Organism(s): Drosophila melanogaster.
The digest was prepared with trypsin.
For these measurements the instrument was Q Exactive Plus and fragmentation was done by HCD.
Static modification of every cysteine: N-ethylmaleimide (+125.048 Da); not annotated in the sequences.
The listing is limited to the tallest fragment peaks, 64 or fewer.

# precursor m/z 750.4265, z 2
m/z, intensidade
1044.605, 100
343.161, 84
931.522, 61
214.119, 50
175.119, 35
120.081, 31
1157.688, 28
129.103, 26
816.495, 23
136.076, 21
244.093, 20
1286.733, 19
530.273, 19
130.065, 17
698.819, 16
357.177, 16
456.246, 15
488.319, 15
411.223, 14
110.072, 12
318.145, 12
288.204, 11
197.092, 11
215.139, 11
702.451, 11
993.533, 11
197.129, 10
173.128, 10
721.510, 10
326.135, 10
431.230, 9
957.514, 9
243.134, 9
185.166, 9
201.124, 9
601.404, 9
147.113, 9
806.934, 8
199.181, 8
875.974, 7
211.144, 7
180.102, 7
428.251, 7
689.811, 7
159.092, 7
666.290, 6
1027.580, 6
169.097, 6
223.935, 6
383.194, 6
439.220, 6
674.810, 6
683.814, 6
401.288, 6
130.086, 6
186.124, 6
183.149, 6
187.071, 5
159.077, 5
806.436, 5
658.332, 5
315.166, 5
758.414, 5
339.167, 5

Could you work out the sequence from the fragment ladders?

Precursor m/z = 750.4265, charge = 2+, neutral mass = 1498.838 Da.

The y-ion series, read from the C-terminus, with a start of 19.018 (water plus a proton):
y1 175.119: +156.101 = R
y2 288.204: +113.085 = L/I
y3 401.288: +113.084 = L/I
y4 488.319: +87.031 = S
y5 601.404: +113.085 = L/I
y6 702.451: +101.047 = T
y7 816.495: +114.044 = N
y8 931.522: +115.027 = D
y9 1044.605: +113.083 = L/I
y10 1157.688: +113.083 = L/I
y11 1286.733: +129.045 = E
The whole peptide (MH+) lies 213.11 above the last y ion, matching a gap that fits G + R, or N + V (order open)

Series: b; read from: N-terminus; start: a proton (1.007):
b2 214.119: +213.112 = a gap that fits G + R, or N + V (order open)
b3 343.161: +129.042 = E
b4 456.246: +113.085 = L/I

The steps fix (213.112 Da)ELLDNTLSLLR, where a mass stands for residues that they leave open. L stands for leucine or isoleucine, which have the same mass.

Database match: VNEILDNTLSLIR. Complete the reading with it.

213.112 = VN (calculated 213.111)
Total: 1498.836 Da calculated, 1498.838 Da from the precursor.

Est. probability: 0.99
Marked peaks: 173.128 internal LS-28, 175.119 y1, 186.124 a2, 197.092 b2-17, 197.129 internal TL-18, 201.124 internal LS, 214.119 b2, 215.139 internal TL, 243.134 internal EI, 244.093 internal NE, 288.204 y2, 315.166 a3, 326.135 b3-17, 339.167 internal NEI-18, 343.161 b3, 357.177 internal NEI, 401.288 y3, 428.251 a4, 439.220 b4-17, 456.246 b4, 488.319 y4, 601.404 y5, 702.451 y6, 816.495 y7, 931.522 y8, 1027.580 y9-17, 1044.605 y9, 1157.688 y10, 1286.733 y11